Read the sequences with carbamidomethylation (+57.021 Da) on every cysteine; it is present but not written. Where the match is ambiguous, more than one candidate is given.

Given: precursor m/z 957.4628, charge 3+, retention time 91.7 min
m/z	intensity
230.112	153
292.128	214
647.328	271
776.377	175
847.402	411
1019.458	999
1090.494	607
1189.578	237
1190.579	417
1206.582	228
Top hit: TGAVSAAPEHDAVYQAIVAGDAEGAAAAMR, 90%
PTMs: none
Calculated monoisotopic mass: 2869.3665 Da
Mass error: +0.0 ppm
Explained intensity: 89%
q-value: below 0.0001
Protein: GntR family transcriptional regulator (PWF71_02420, A0AAJ6AP43)
Measured neutral mass: 2869.367 Da
Residues whose order the peaks leave open: T1-A3, V4-V13, Y14-I17, G20-D21, G24-R30
Fragment ions:
230.112 b3+
292.128 int YQ
647.328 y7+
776.377 y8+
847.402 y9+
1019.458 y11+
1090.494 y12+
1189.578 y13+
1206.582 b13+

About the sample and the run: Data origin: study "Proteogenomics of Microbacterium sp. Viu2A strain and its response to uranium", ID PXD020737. In terms of species, the sample is from Microbacterium sp. Sample conditions: strain: Viu2A. Proteolysis was carried out with trypsin. The instrument in this experiment was Q Exactive HF.